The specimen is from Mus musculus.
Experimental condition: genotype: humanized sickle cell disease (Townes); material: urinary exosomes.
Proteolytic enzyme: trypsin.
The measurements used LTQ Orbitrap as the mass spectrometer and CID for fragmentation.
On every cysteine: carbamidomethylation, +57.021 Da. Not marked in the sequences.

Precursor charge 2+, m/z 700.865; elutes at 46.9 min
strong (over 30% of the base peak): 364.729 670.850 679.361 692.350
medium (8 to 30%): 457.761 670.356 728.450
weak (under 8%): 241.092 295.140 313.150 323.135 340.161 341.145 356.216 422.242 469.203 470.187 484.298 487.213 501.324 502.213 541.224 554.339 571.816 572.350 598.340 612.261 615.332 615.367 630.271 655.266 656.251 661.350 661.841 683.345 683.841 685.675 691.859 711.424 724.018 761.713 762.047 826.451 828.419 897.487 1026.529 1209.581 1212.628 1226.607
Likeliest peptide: (+43.01)-QSVEADINGLRR (prob. 70%) / none of these (prob. 30%)
Matched peaks: b2-H2O = 241.09; b3-H2O = 340.16; b3-NH3 = 341.15; y6-NH3(2+) = 356.22; y6(2+) = 364.73; y7(2+) = 422.24; y8(2+) = 457.76; b4-H2O = 469.20; b4-NH3 = 470.19; y4-NH3 = 484.30; b4 = 487.21; y4 = 501.32; b5-NH3 = 541.22; y10(2+) = 571.82; y5-NH3 = 598.34; y11(2+) = 615.33; y5 = 615.37; b6-H2O = 655.27; b6-NH3 = 656.25; prec-H2O(2+) = 691.86; prec-NH3(2+) = 692.35; y6-NH3 = 711.42; y6 = 728.45; y7-NH3 = 826.45; y8-NH3 = 897.49; y9-NH3 = 1026.53; b11-NH3 = 1209.58; y11-NH3 = 1212.63; b11 = 1226.61